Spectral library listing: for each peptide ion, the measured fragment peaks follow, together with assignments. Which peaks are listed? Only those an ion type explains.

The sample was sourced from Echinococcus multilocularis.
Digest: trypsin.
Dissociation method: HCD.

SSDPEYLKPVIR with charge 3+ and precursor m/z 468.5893
484.324=100.0 y4+
557.833=71.3 y9++
147.076=54.7 a2+
888.564=47.1 y7+
725.503=43.0 y6+
102.055=42.8 Imm-E
175.119=41.8 y1+
612.419=39.8 y5+
157.061=36.1 b2-H2O+
136.076=32.5 Imm-Y
175.071=29.4 b2+
390.166=29.1 internal PEY
342.130=18.1 internal DPE
272.088=11.9 b3-H2O+
444.788=9.9 y7++
500.303=9.9 y8-H2O++
306.714=8.8 y5++
509.311=8.6 y8++
242.666=6.6 y4++
ID confidence: 0.99

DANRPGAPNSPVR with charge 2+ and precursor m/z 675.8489
618.333=100.0 y12++
894.477=97.9 y9+
175.119=64.7 y1+
185.092=44.8 internal SP
457.214=34.2 b4+
667.334=21.7 precursor-NH3++
669.368=19.8 y6+
682.323=17.6 b7+
1148.576=16.0 a12+
980.452=15.6 b10+
187.071=14.3 b2+
354.214=14.1 y3-NH3+
157.096=12.6 internal SP-CO
447.740=12.0 y9++
666.840=11.9 precursor-H2O++
159.076=10.6 a2+
429.220=10.3 a4+
1176.571=9.9 b12+
197.128=9.6 internal PV
212.102=9.2 internal PN
112.087=8.6 Imm-R-NH3
652.337=7.4 y6-NH3+
371.240=7.4 y3+
155.081=7.1 internal PG
952.459=7.1 a10+
893.426=6.3 b9+
440.190=6.0 b4-NH3+
169.133=5.8 internal PV-CO
1033.545=5.7 y10-NH3+
797.426=5.5 y8+
458.273=4.8 y4+
525.792=4.8 y10++
ID confidence: 0.99

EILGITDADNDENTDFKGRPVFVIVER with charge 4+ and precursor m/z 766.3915
215.139=100.0 a2+
243.134=39.2 b2+
723.934=35.0 y12++
888.991=29.0 y15++
338.208=28.4 b3-H2O+
953.515=28.3 y16++
217.082=27.3 internal TD
1125.564=25.2 y19++
1068.049=25.0 y18++
1011.034=21.5 y17++
395.229=21.0 b4-H2O+
586.353=20.6 y10++
1161.090=18.6 y20++
831.976=18.3 y14++
846.419=17.3 y22+++
1218.595=16.8 y21++
413.242=14.9 b4+
958.577=14.8 y8+
774.388=14.4 y20+++
781.451=12.4 y13++
1059.539=11.7 y18-NH3++
272.160=11.2 internal GIT
1269.124=11.2 y22++
1117.049=9.6 y19-NH3++
945.010=8.8 y16-NH3++
225.123=8.7 b2-H2O+
650.398=8.2 y11++
1152.554=8.0 y20-NH3++
712.362=7.4 y18+++
ID confidence: 0.99

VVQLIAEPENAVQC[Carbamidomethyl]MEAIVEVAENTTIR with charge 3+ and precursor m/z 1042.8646
1131.608=100.0 y10+
327.202=97.5 b3+
804.420=90.1 y7+
1032.531=88.0 y9+
440.286=69.4 b4+
903.489=61.4 y8+
733.385=57.3 y6+
553.371=39.3 b5+
753.450=36.2 b7+
1244.689=35.8 y11+
604.344=35.8 y5+
624.408=24.3 b6+
412.183=24.3 internal PENA
1315.724=23.2 y12+
228.134=21.9 internal VQ
639.306=20.5 internal PENAVQ
341.218=19.1 internal VQL
511.249=18.8 internal PENAV
341.145=18.3 internal PEN
389.250=17.2 y3+
242.150=17.2 internal QL
454.302=16.8 internal VQLI
421.121=16.5 internal C[Carbamidomethyl]ME
288.203=15.1 y2+
1444.758=14.6 y13+
355.234=13.6 internal QLI
490.297=11.7 y4+
492.160=9.5 internal C[Carbamidomethyl]MEA
229.117=9.5 internal VE
1015.531=9.4 y9-H2O+ isotope
1014.524=9.4 y9-H2O+
332.128=8.9 internal MEA
227.102=8.3 internal EP
1864.894=8.3 b17-H2O+
292.078=8.0 internal C[Carbamidomethyl]M
549.178=8.0 internal QC[Carbamidomethyl]ME
412.291=7.9 a4+
413.239=7.8 internal EAIV
787.392=7.8 y7-NH3+
261.090=7.8 internal ME
1246.676=7.7 b12-NH3+
300.155=7.6 internal EVA
1575.784=7.6 y14+
227.175=6.9 internal LI
289.096=6.7 internal QC[Carbamidomethyl]
1164.616=6.7 b11+
ID confidence: 0.99

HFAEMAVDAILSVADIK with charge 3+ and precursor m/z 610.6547
687.292=100.0 b6+
745.447=74.9 y7+
632.362=70.2 y6+
901.389=54.1 b8+
972.425=48.1 b9+
260.197=46.8 y2+
616.255=41.1 b5+
286.141=29.4 internal AVD
373.172=28.8 internal SVAD
215.103=27.3 internal VD
485.214=25.9 b4+
147.113=23.4 y1+
285.135=22.7 b2+
446.260=20.2 y4+
129.103=19.3 y1-H2O+
545.330=19.0 y5+
375.223=17.6 y3+
786.361=17.5 b7+
187.108=16.6 internal SV
393.684=16.0 b7++
344.149=13.9 b6++
201.124=13.3 internal LS
858.524=12.9 y8+
1085.512=11.4 b10+
659.300=10.7 a6+
300.156=10.3 internal DAI
130.086=9.7 y1-NH3+
1044.593=9.5 y10+
451.197=9.5 b8++
338.161=9.1 b3-H2O+
159.113=8.9 internal SV-CO
257.140=8.2 a2+
159.077=7.6 internal DA-CO
157.134=7.2 internal AI-CO
199.181=7.1 internal IL-CO
227.175=6.8 internal IL
371.230=6.8 internal LSVA
944.429=6.7 a9+
356.171=6.6 b3+
171.113=6.4 internal AV
187.072=6.1 internal DA
929.562=6.0 y9+
242.187=5.7 y2-H2O+
669.279=5.3 b6-H2O+
727.436=5.2 y7-H2O+
173.128=5.1 internal LS-CO
143.119=5.0 internal AV-CO
588.259=5.0 a5+
486.714=4.8 b9++
185.129=4.0 internal AI
ID confidence: 0.99

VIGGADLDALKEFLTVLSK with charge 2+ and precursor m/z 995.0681
185.165=100.0 a2+
234.145=77.7 y2+
347.229=56.5 y3+
147.113=35.4 y1+
301.114=33.4 internal GGAD
213.160=31.3 b2+
888.991=29.9 y17++
936.538=25.6 y8+
1064.637=25.2 y9+
201.123=23.5 internal TV
547.348=21.6 y5+
216.134=18.0 y2-H2O+
446.298=17.7 y4+
215.139=16.2 internal LT
1248.763=15.1 y11+
1177.718=15.1 y10+
300.154=15.0 internal ADL
1363.784=14.5 y12+
513.265=14.3 b6+
229.117=13.5 internal DL
945.535=12.3 y18++
807.495=12.3 y7+
812.417=11.4 b9+
186.087=10.9 internal GGA
415.185=10.2 internal ADLD
228.135=10.1 internal IGG
299.171=9.5 internal IGGA
185.128=9.1 internal AL
660.424=8.8 y6+
171.113=8.6 internal IG
244.092=8.5 internal GAD
183.113=8.4 internal TV-H2O
925.488=8.1 b10+
173.128=8.0 internal TV-CO
270.181=7.9 b3+
518.295=7.9 b11-H2O++
ID confidence: 0.99